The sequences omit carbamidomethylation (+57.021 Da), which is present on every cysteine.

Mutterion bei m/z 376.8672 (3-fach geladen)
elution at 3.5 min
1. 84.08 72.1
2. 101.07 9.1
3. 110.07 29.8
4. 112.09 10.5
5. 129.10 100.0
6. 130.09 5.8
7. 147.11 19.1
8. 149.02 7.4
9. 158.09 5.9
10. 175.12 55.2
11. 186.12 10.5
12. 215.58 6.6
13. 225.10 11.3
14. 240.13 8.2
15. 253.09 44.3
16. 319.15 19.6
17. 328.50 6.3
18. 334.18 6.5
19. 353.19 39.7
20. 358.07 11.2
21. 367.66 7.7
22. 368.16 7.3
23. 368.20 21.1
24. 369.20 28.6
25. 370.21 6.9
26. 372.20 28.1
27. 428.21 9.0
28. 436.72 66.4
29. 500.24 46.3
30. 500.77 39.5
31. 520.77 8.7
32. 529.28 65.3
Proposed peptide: AGKENSRPNR (0.99)
Calculated monoisotopic mass: 1127.5796 Da | Precursor mass error: +0.2 ppm | Share of listed intensity explained: 61% | Bonds covered: 6 of 9 | Neutral mass: 1127.580 Da
Assignments:
84.08 → immonium K-NH3
436.72 → y7(2+)
529.28 → y9(2+)
175.12 → y1
500.24 → b5
353.19 → y9(3+)
500.77 → y8(2+)
372.20 → b7(2+)
368.20 → y3-H2O
186.12 → int(GK)
112.09 → immonium R-NH3
101.07 → a2
428.21 → y7-NH3(2+)
520.77 → y9-NH3(2+)
334.18 → y8(3+)
158.09 → y1-NH3

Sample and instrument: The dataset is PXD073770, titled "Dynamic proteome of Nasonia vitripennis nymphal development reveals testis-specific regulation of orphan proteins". The sample was sourced from Nasonia vitripennis. Peptides were generated by digestion with trypsin. Instrument = Q Exactive HF.